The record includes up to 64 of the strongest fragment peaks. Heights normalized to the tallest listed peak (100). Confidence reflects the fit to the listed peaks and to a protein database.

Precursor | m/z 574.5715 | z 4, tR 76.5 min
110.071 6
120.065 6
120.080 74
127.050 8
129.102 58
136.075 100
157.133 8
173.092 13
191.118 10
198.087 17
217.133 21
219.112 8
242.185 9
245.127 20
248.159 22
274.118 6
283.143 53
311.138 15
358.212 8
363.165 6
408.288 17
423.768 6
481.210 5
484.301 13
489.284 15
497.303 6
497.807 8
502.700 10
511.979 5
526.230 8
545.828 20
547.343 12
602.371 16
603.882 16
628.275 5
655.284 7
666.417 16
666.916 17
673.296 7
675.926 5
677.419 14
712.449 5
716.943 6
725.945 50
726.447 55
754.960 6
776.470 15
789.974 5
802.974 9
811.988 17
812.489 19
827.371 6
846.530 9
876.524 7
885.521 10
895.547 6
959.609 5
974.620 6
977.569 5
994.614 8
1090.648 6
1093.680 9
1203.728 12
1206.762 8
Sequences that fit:
1. YFGSAFATPFLVVRHQLLKT [99%]
Modifications: none | Elemental formula: C111H167N27O26 | Intensity explained: 69% | Backbone bonds with an ion: 12 of 19 | Source protein: Cytochrome c oxidase subunit 7C, mitochondrial (COX7C, P15954) | Residues the ladder does not order: Y1-F2, G3-A5, R14-L18
Labelled peaks: 110.07 -> imm. H, 120.07 -> y1, 120.08 -> imm. F, 136.08 -> imm. Y, 173.09 -> int(AT), 191.12 -> int(AF-CO), 217.13 -> int(PF-CO), 219.11 -> int(AF), 242.19 -> int(LK), 245.13 -> int(PF), 248.16 -> y2, 283.14 -> a2, 311.14 -> b2, 358.21 -> int(PFL), 363.17 -> int(FGSA), 484.30 -> y12^3, 497.81 -> y8^2, 526.23 -> b5, 547.34 -> y9^2, 603.88 -> y10^2, 655.28 -> b6-H2O, 673.30 -> b6, 677.42 -> y11^2, 712.45 -> int(PFLVVR), 716.94 -> y12-H2O^2, 725.95 -> y12^2, 726.45 -> y12^2 13C, 776.47 -> y13^2, 811.99 -> y14^2, 812.49 -> y14^2 13C, 827.37 -> b8-H2O, 876.52 -> y15-H2O^2, 885.52 -> y15^2, 895.55 -> y7, 994.61 -> y8, 1093.68 -> y9, 1206.76 -> y10

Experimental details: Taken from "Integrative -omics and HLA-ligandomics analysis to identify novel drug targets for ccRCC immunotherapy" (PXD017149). The specimen is from Homo sapiens. Sample details: material: tumor tissue; clinical group: clear cell renal cell carcinoma; extract: HLA class II peptides (Tü39 and L243 immunoprecipitation). The analysis was done without digesting the sample with a protease. MS2 spectra: HCD, acquired on LTQ Orbitrap.